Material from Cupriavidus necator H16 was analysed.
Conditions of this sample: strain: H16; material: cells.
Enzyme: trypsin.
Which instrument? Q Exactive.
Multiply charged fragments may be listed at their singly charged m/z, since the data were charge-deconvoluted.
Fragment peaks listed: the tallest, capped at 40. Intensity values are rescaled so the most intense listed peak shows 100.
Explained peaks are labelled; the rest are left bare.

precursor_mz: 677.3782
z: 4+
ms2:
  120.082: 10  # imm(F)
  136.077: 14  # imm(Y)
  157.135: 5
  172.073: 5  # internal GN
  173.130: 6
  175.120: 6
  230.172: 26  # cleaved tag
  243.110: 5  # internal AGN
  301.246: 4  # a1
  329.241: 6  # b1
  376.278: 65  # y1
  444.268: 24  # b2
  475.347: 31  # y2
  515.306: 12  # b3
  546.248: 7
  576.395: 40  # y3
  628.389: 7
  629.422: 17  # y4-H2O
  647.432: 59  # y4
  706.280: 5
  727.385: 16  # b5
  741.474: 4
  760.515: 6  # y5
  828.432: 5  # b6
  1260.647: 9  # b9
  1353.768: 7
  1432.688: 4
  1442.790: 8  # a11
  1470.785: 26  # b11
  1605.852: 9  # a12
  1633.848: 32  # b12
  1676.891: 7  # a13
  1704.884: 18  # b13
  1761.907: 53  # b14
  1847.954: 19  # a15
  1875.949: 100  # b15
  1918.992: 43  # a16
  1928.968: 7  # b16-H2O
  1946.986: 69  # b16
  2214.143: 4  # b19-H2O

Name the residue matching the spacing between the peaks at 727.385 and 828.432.
The peaks are 101.047 apart, matching threonine (T) with residue mass 101.048.

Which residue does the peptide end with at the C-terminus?
K = lysine.

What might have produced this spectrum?
(tmt)-VDAPDTFERPIYAGNAIATVK(tmt)
Estimated probability: 99%

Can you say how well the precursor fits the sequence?
Since the calculated m/z is 677.3771, the error works out to +1.6 ppm.

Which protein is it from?
Electron transfer flavoprotein subunit alpha (fixB, Q0KDF9), residues 117 to 137.

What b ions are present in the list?
b1, b2, b3, b5, b6, b9, b11, b12, b13, b14, b15 and b16.

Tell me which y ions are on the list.
y1, y2, y3, y4 and y5.